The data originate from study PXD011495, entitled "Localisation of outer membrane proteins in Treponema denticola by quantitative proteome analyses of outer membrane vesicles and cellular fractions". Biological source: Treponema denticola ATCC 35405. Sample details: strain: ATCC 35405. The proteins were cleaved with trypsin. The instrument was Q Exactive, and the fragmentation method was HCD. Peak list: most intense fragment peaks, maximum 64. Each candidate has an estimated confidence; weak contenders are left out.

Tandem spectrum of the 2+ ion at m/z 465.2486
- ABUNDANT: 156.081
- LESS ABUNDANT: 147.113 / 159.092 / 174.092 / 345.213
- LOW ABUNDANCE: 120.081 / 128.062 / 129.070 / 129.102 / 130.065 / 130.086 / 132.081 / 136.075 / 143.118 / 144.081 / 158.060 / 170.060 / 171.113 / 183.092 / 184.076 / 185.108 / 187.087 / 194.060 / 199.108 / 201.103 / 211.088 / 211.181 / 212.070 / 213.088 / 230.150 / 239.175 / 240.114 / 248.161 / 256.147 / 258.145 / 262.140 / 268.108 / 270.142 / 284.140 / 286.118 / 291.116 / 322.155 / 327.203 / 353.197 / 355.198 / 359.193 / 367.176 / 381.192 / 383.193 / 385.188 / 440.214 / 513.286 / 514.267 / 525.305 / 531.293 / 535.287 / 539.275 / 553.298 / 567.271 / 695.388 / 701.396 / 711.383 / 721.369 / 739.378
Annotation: 345.213 = y3, 159.092 = imm W, 147.113 = y1, 268.108 = b2-H2O, 129.102 = y1-H2O, 201.103 = a1, 381.192 = b3-H2O, 130.086 = y1-NH3, 248.161 = y2, 531.293 = y4, 327.203 = y3-H2O, 701.396 = y6, 230.150 = y2-H2O, 567.271 = b4-H2O, 385.188 = int WPT, 367.176 = int WPT-H2O, 286.118 = b2, 513.286 = y4-H2O, 514.267 = y4-NH3
Best candidate: (ac)-WGIWPTK
Probability correct: 90%
Competing matches: n/a
Mods: acetylation on the N-terminus
Molecular formula: C47H64N10O10
Calculated monoisotopic mass: 928.4807 Da
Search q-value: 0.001